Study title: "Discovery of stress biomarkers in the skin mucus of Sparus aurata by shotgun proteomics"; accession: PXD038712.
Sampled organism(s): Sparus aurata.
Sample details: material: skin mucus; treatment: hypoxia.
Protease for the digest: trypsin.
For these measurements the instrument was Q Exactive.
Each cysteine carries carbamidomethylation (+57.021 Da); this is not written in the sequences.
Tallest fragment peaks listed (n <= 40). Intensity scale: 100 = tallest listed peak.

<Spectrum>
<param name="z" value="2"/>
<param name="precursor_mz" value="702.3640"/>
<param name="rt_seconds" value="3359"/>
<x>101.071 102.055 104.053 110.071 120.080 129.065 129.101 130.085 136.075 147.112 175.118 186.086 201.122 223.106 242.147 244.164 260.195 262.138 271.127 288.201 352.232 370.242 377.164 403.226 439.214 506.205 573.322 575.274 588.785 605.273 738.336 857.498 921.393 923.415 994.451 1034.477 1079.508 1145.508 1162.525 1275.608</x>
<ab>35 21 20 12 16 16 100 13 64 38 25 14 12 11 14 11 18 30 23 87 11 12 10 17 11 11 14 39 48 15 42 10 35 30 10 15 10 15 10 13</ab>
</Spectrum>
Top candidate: KLQIGCVVEDDK
Conf.: very strong, 99%
Close rivals: none close
Modifications: only the fixed ones
Formula: C59H102N16O21S
Error: +0.6 ppm
Precursor neutral mass: 1402.713 Da
Residues the ladder does not order: G5-V7
Peaks accounted for: 147.112 y1 +K; 262.138 y2 +D; 377.164 y3 +D; 506.205 y4 +E; 605.273 y5 +V; 921.393 y8 +GCV; 1034.477 y9 +I; 1162.525 y10 +Q; 1275.608 y11 +L; 370.242 b3 +KLQ; 129.101 y1-18; 130.085 y1-17; 1145.508 y10-17; 352.232 b3-18; 101.071 imm. Q; 102.055 imm. E